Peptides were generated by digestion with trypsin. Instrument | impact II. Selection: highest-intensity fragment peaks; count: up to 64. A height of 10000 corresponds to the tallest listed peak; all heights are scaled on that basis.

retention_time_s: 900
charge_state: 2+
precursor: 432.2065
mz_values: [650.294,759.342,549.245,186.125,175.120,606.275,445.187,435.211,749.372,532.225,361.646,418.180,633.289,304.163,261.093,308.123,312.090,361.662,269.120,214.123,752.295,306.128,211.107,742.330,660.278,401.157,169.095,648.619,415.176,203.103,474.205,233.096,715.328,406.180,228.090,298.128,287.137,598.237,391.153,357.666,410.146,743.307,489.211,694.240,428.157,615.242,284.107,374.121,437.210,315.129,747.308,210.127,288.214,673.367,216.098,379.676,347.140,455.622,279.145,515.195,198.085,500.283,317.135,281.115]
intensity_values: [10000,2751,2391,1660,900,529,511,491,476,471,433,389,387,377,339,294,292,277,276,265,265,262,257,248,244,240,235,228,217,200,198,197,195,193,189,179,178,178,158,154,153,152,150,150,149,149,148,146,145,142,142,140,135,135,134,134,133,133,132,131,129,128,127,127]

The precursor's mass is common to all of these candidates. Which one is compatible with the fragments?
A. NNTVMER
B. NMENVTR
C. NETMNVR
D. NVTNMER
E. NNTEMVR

Select D (NVTNMER). Matched fragment ions of the b and y series: 4 for A, 2 for B, 2 for C, 6 for D and 2 for E.

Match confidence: very high, 99%
Ion assignments:
y1 175.120
y2 304.163
y3 435.211
y4 549.245
y5 650.294
y6 749.372
b2 214.123
y2-NH3 287.137
y3-NH3 418.180
y4-NH3 532.225
y5-NH3²⁺ 317.135
a2 186.125
internal TN 216.098
internal ME-CO 233.096
internal ME 261.093
internal TNM 347.140